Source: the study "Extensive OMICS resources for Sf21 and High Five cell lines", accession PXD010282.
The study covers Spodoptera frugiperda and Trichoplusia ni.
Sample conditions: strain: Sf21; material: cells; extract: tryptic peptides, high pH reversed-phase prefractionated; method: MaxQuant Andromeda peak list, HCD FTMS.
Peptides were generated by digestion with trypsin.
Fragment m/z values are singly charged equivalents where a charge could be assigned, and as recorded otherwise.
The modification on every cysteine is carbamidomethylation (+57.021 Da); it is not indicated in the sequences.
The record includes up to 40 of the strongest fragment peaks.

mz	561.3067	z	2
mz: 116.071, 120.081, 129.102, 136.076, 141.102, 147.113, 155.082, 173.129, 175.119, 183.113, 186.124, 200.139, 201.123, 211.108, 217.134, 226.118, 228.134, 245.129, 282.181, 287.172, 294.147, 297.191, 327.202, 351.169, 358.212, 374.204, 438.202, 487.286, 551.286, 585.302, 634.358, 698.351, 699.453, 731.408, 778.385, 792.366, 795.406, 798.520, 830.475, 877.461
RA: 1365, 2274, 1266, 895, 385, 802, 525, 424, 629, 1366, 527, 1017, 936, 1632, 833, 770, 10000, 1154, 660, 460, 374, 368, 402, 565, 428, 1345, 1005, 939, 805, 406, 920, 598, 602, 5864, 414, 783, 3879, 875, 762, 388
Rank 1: INVPFLSGM(ox)K [very high, 99%]
Error: +3.4 ppm
Share of listed intensity explained: 82%
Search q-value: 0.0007
Order not fixed by the main ion series: I1-N2
Fragment ions: 228.134 = b2; 731.408 = y7-CH4SO; 795.406 = y7; 120.081 = imm(F); 211.108 = b2-NH3; 183.113 = internal LS-H2O; 374.204 = y4-CH4SO; 129.102 = y1-H2O; 245.129 = internal PF; 200.139 = a2; 438.202 = y4; 487.286 = y5-CH4SO; 201.123 = internal LS; 634.358 = y6-CH4SO; 217.134 = internal PF-CO; 551.286 = y5; 147.113 = y1; 830.475 = y8-CH4SO; 698.351 = y6; 351.169 = y3; 287.172 = y3-CH4SO; 358.212 = internal PFL; 173.129 = internal LS-CO; 778.385 = y7-NH3; 327.202 = b3; 294.147 = y2